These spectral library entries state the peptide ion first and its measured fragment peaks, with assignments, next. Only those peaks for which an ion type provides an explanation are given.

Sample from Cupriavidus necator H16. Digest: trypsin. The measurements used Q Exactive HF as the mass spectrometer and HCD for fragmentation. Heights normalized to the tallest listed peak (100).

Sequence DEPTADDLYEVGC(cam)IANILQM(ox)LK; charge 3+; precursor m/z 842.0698
217.082 <46> <a2>
245.077 <33> <b2>
385.171 <33> <internal-PTAD>
407.233 <36> <y3>
500.199 <30> <internal-PTADD>
535.290 <36> <y4>
584.378 <20> <y5-CH4SO>
613.284 <25> <internal-PTADDL>
648.375 <87> <y5>
761.459 <29> <y6>
811.505 <23> <y7-CH4SO>
857.347 <19> <b8>
875.503 <67> <y7>
882.539 <29> <y8-CH4SO>
946.540 <100> <y8>
1020.412 <19> <b9>
1059.625 <31> <y9>
1149.454 <31> <b10>
1212.676 <25> <y11-CH4SO>
1276.677 <54> <y11>
Conf.: confident

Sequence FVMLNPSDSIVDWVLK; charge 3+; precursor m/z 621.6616
129.102 <6> <y1-H2O>
130.086 <6> <y1-NH3>
147.113 <12> <y1>
157.097 <6> <internal-PS-CO>
159.092 <17> <Imm-W>
167.082 <4> <internal-PS-H2O>
173.128 <13> <internal-SI-CO>
185.092 <4> <internal-PS>
201.123 <5> <internal-SI>
212.103 <3> <internal-NP>
217.137 <14> <internal-ML-CO>
219.149 <68> <a2>
228.134 <6> <internal-LN>
231.116 <3> <internal-VM>
245.132 <12> <internal-ML>
247.144 <45> <b2>
260.197 <22> <y2>
282.108 <13> <internal-PSD-H2O>
286.155 <4> <internal-WV>
300.119 <13> <internal-PSD>
302.113 <8> <internal-DW>
359.175 <23> <internal-MLN>
359.265 <12> <y3>
378.184 <24> <b3>
387.150 <9> <internal-PSDS>
401.182 <30> <internal-VDW>
414.161 <5> <internal-NPSD>
415.219 <3> <internal-DSIV>
463.273 <4> <a4>
491.268 <10> <b4>
500.250 <12> <internal-VDWV>
514.266 <6> <internal-IVDW>
545.344 <26> <y4>
577.316 <4> <a5>
588.284 <6> <b5-NH3>
605.311 <30> <b5>
629.837 <8> <y11 2+>
660.371 <36> <y5>
759.440 <100> <y6>
872.523 <14> <y7>
904.422 <4> <b8>
959.556 <20> <y8>
973.444 <8> <b9-H2O>
991.455 <9> <b9>
1074.583 <27> <y9>
1161.614 <6> <y10>
1240.658 <4> <y11-H2O>
1258.667 <9> <y11>
Conf.: confident